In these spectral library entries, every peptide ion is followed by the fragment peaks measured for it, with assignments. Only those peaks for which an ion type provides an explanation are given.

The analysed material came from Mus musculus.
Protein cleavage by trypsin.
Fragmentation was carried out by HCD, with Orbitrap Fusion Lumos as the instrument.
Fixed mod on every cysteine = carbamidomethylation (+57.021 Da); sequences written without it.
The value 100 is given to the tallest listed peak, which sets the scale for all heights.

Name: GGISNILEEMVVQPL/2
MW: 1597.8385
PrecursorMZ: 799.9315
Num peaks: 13
228.135 6 b3
229.156 100 y2
327.205 4 internal VVQ
339.206 9 y3-H2O
340.191 5 y3-NH3
525.270 6 b6-NH3
542.296 6 b6
784.433 5 b8
896.459 5 b9-NH3
913.472 8 b9
1044.514 7 b10
1126.553 5 b11-NH3
1143.580 13 b11
Probability: 0.99

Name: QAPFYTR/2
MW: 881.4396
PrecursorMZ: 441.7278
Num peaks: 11
120.081 10 immonium F
136.076 9 immonium Y
172.109 16 a2
175.120 10 y1
182.093 20 b2-H2O
200.103 7 b2
276.169 8 y2
342.180 45 y5++
439.231 25 y3
586.300 32 y4
683.353 100 y5
Probability: 0.99